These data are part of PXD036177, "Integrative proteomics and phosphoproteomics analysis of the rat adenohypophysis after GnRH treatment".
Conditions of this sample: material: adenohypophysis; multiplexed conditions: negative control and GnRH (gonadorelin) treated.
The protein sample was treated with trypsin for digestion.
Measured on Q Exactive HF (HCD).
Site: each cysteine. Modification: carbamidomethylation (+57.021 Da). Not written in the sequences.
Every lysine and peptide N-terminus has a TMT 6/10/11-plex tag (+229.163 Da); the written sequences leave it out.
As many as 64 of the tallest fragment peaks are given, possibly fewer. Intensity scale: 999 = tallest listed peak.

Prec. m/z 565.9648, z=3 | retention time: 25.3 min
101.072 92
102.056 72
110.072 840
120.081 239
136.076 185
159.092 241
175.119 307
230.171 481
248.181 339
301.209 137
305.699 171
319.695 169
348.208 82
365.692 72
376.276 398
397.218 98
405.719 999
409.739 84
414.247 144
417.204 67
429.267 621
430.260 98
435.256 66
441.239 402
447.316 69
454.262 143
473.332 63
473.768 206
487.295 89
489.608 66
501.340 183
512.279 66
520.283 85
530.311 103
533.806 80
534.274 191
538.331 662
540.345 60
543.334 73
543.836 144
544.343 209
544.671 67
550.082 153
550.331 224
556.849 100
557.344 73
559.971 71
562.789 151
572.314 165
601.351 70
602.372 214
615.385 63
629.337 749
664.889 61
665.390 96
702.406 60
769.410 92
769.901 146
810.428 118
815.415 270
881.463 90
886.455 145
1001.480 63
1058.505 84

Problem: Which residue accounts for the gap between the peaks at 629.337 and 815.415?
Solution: The match is tryptophan (W): gap 186.078, residue mass 186.079.

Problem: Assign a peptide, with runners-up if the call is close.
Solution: LGTHGDAWGASPAAR
Probability correct: 0.99

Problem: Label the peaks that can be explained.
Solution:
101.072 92 ?
102.056 72 ?
110.072 840 immonium H
120.081 239 ?
136.076 185 ?
159.092 241 immonium W
175.119 307 y1
230.171 481 intact tag
248.181 339 ?
301.209 137 ?
305.699 171 ?
319.695 169 b4(2+)
348.208 82 b5(2+)
365.692 72 ?
376.276 398 ?
397.218 98 y4-NH3
405.719 999 b6(2+)
409.739 84 ?
414.247 144 y4
417.204 67 ?
429.267 621 ?
430.260 98 ?
435.256 66 ?
441.239 402 b7(2+)
447.316 69 ?
454.262 143 ?
473.332 63 a3
473.768 206 ?
487.295 89 ?
489.608 66 ?
501.340 183 ?
512.279 66 ?
520.283 85 ?
530.311 103 ?
533.806 80 ?
534.274 191 b8(2+)
538.331 662 ?
540.345 60 ?
543.334 73 ?
543.836 144 ?
544.343 209 ?
544.671 67 ?
550.082 153 ?
550.331 224 ?
556.849 100 ?
557.344 73 ?
559.971 71 ?
562.789 151 b9(2+)
572.314 165 y6
601.351 70 ?
602.372 214 ?
615.385 63 ?
629.337 749 y7
664.889 61 ?
665.390 96 ?
702.406 60 ?
769.410 92 ?
769.901 146 ?
810.428 118 b6
815.415 270 y8
881.463 90 b7
886.455 145 y9
1001.480 63 y10
1058.505 84 y11

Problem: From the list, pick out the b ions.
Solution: b4, b5, b6, b7, b8 and b9.